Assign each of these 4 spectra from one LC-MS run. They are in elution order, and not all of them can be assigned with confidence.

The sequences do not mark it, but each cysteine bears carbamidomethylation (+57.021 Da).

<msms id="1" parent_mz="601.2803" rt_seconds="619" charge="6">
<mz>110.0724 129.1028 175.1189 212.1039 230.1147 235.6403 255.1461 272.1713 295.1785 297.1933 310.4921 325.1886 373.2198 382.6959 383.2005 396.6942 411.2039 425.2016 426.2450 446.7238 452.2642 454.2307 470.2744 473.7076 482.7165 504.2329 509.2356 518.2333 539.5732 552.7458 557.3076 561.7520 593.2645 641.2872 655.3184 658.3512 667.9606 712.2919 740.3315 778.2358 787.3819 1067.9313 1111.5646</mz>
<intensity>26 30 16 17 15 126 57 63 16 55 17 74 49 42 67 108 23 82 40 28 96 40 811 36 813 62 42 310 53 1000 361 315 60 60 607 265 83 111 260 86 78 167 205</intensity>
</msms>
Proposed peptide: AGRPSADHGDASVSGGGHSN(deam)GSGDTQKPGGLETSPTPR
Confidence in the match: highly likely
Fragment assignments: 175.1189 [y(1)], 272.1713 [y(2)], 373.2198 [y(3)], 470.2744 [y(4)], 235.6403 [y(4)^2], 557.3076 [y(5)], 658.3512 [y(6)], 787.3819 [y(7)], 1111.5646 [y(11)], 655.3184 [b(7)], 396.6942 [b(8)^2], 425.2016 [b(9)^2], 482.7165 [b(10)^2], 518.2333 [b(11)^2], 561.7520 [b(12)^2], 740.3315 [b(17)^2], 539.5732 [b(18)^3], 1067.9313 [b(24)^2], 712.2919 [b(24)^3], 255.1461 [y(2)-17], 452.2642 [y(4)-18], 473.7076 [b(10)-18^2], 509.2356 [b(11)-18^2], 552.7458 [b(12)-18^2], 212.1039 [int PGG], 230.1147 [int TQ], 325.1886 [int PGGL], 454.2307 [int PGGLE], 110.0724 [imm. H]

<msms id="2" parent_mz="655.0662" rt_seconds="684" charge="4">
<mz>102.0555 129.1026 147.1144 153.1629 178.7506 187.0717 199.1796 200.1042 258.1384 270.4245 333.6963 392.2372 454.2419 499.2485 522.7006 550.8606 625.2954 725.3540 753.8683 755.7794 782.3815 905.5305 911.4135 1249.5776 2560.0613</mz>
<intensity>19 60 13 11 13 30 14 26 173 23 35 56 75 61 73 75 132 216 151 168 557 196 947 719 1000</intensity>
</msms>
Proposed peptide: RPAEAEAGEAQASVSGENEEKTVEK picked at isotope +1
Confidence in the match: highly likely
Fragment assignments: 147.1144 [y(1)], 1249.5776 [y(11)], 625.2954 [y(11)^2], 753.8683 [y(14)^2], 454.2419 [b(4)], 725.3540 [b(7)], 782.3815 [b(8)], 911.4135 [b(9)], 129.1026 [y(1)-18], 187.0717 [int GE], 200.1042 [int AQ], 102.0555 [imm. E]

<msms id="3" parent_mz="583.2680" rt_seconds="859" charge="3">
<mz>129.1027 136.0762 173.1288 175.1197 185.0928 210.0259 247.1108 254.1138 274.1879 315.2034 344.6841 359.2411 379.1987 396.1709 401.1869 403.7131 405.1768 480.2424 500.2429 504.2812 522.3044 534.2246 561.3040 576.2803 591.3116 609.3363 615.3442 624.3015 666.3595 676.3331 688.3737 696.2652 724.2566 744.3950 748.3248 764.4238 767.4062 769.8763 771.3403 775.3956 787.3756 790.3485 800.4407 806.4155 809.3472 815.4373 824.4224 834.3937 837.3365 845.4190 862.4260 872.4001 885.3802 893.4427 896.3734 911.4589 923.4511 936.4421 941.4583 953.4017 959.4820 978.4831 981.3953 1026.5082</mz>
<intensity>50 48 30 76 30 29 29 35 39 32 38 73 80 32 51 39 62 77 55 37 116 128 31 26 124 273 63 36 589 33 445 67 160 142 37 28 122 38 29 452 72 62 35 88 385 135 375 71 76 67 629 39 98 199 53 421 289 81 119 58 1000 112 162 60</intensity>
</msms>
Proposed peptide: not identified

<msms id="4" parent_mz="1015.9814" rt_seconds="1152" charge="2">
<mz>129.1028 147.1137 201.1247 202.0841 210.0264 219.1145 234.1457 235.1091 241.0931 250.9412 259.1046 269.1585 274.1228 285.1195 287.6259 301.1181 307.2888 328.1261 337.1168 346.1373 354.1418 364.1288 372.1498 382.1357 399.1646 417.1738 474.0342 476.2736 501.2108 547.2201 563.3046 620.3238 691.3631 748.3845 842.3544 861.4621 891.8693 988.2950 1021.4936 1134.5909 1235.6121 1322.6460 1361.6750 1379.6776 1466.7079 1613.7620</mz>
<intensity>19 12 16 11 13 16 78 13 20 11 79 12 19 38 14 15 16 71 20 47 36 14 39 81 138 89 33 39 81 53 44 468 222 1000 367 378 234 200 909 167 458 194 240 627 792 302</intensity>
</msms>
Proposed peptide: SGNSAFSGSTLCLGAGSLESK picked at isotope +1
Confidence in the match: almost certain
Fragment assignments: 147.1137 [y(1)], 234.1457 [y(2)], 476.2736 [y(4)], 563.3046 [y(5)], 620.3238 [y(6)], 691.3631 [y(7)], 748.3845 [y(8)], 861.4621 [y(9)], 1021.4936 [y(10)], 1134.5909 [y(11)], 1235.6121 [y(12)], 1322.6460 [y(13)], 1379.6776 [y(14)], 1466.7079 [y(15)], 1613.7620 [y(16)], 259.1046 [b(3)], 346.1373 [b(4)], 417.1738 [b(5)], 129.1028 [y(1)-18], 1361.6750 [y(14)-18], 241.0931 [b(3)-18], 328.1261 [b(4)-18], 399.1646 [b(5)-18], 547.2201 [b(6)-17], 201.1247 [int SL], 202.0841 [int NS], 219.1145 [int AF], 235.1091 [int FS], 274.1228 [int LC]

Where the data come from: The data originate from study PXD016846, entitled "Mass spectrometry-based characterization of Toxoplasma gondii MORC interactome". The study's record names Toxoplasma gondii RH and Toxoplasma gondii PRU. The study asks which proteins bind the Toxoplasma gondii MORC protein, a transcriptional repressor of sexual commitment. HA-Flag-tagged MORC was affinity purified from tachyzoites of two strains (RH and Pru, both lacking ku80), and the co-purified proteins were separated by gel and identified by tandem mass spectrometry. The sample was digested using trypsin.